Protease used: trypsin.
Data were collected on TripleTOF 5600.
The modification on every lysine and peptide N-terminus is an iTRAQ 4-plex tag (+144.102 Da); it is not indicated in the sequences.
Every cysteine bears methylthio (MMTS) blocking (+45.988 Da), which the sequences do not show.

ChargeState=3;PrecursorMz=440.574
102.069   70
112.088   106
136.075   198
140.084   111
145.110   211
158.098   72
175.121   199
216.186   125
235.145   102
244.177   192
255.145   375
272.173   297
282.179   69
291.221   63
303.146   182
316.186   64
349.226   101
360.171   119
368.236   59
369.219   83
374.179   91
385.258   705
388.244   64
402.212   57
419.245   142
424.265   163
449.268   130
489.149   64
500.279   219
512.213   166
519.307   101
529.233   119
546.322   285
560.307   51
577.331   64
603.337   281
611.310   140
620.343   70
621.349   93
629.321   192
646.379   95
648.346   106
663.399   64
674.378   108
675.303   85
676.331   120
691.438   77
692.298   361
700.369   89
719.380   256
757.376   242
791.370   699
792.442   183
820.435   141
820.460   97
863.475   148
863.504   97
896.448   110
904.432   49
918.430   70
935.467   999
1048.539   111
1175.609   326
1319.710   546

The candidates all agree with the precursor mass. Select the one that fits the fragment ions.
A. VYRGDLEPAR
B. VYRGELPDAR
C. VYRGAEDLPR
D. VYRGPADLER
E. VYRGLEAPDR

C, namely VYRGAEDLPR. Matches among the b and y ions: 5 for A, 5 for B, 12 for C, 5 for D and 5 for E.

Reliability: 99%
Annotation: 935.467 b(7); 385.258 y(3); 1319.710 prec; 255.145 y(2)-NH3; 272.173 y(2); 546.322 b(3)-NH3; 603.337 b(4)-NH3; 757.376 y(7); 500.279 y(4); 145.110 tag ion; 175.121 y(1); 136.075 Y immonium; 629.321 y(5); 244.177 b(1); 792.442 a(6); 820.435 b(6); 611.310 y(5)-H2O; 216.186 a(1); 1048.539 b(8); 896.448 y(8)-NH3; 674.378 b(5)-NH3; 112.088 R-NH3 immonium; 700.369 y(6); 918.430 b(7)-NH3; 282.179 b(3)++; 368.236 y(3)-NH3; 402.212 b(6)-NH3++